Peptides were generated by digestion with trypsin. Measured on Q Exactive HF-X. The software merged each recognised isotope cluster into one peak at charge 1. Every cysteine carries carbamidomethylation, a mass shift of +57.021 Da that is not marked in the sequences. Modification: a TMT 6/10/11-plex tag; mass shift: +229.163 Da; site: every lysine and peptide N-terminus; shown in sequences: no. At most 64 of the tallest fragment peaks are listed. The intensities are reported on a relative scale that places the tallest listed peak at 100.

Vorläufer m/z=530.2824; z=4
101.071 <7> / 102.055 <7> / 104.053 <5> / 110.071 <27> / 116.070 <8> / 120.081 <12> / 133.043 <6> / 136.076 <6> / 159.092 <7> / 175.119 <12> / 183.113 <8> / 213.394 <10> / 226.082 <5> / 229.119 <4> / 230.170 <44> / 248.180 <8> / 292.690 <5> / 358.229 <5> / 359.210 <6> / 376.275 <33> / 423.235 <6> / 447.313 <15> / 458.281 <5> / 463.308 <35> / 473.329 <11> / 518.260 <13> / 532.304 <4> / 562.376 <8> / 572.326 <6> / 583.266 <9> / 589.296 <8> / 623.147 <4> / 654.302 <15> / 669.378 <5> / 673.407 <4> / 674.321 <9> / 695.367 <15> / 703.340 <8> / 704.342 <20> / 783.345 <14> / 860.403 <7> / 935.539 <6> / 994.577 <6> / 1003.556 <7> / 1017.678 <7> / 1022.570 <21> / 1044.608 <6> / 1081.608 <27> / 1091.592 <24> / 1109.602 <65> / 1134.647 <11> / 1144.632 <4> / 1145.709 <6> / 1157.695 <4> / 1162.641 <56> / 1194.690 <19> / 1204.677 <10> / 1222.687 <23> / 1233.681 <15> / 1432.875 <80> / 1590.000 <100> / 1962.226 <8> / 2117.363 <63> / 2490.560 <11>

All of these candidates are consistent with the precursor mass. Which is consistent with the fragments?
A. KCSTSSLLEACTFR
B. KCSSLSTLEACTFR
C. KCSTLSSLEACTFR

Answer: A
Match counts for b and y ions: 9 for A, 6 for B and 7 for C.

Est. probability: 99%
Interpreted peaks:
102.055  imm(E)
120.081  imm(F)
133.043  imm(C(cam))
175.119  y1
230.170  tag ion
423.235  y3
583.266  y4
654.302  y5
783.345  y6
935.539  b4
994.577  a5
1022.570  b5
1081.608  a6
1091.592  b6-H2O
1109.602  b6
1194.690  a7
1204.677  b7-H2O
1222.687  b7